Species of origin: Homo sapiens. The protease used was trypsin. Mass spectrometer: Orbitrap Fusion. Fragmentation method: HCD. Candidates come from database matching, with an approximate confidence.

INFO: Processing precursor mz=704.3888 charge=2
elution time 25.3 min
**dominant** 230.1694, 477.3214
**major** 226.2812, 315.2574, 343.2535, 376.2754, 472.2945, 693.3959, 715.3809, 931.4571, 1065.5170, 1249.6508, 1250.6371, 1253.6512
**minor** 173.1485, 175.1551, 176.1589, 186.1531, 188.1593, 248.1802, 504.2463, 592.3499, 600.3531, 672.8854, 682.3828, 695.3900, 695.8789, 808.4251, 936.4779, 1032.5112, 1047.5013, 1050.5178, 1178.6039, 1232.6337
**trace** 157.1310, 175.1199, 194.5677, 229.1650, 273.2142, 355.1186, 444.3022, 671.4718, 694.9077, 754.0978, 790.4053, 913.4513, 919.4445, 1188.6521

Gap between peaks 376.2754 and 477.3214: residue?
The residue matching the gap of 101.0460 is threonine (T), residue mass 101.0477.

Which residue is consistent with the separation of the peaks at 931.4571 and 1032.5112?
The two peaks differ by 101.0541; this matches threonine (T), residue mass 101.0477.

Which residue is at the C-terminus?
K, that is, lysine.

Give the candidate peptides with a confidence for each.
[TMT6plex]-IEQDTDTK[TMT6plex]
Confidence: confident

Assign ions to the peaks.
whole tag (230.17); y_2 (477.32); b_6 (931.46); b_2 (472.29); b_4 (715.38); b_1 (343.25); a_1 (315.26); y_1 (376.28); y_4 (693.40); y_7 (1065.52); y_5 (808.43); y_3 (592.35); b_3 (600.35); p-H2O++ (695.39); y_6 (936.48); p-NH3++ (695.88); b_7 (1032.51); y_7-H2O (1047.50); y_6-NH3 (919.44); y_5-H2O (790.41); a_2 (444.30); b_6-H2O (913.45)